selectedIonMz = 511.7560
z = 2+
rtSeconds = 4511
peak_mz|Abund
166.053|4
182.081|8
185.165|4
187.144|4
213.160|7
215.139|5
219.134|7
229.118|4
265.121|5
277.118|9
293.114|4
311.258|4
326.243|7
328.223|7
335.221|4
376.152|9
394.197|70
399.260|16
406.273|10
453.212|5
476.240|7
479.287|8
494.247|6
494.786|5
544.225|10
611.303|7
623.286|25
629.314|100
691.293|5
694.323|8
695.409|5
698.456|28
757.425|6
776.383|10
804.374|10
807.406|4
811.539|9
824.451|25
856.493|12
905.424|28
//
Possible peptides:
#1 LLDGETFEV	moderate, 80%
#2 TIEDGIFEV	very low, 10%
Precursor neutral mass: 1021.497 Da
Identified fragments under the best match: 229.118 [y2-18], 277.118 [FE internal], 394.197 [y3], 611.303 [b6-18], 629.314 [b6], 776.383 [b7], 905.424 [b8]

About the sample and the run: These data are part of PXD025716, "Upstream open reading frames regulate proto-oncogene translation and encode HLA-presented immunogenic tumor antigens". The analysed material came from Homo sapiens. Enzyme: none (no digestion step). The data were collected using CID fragmentation.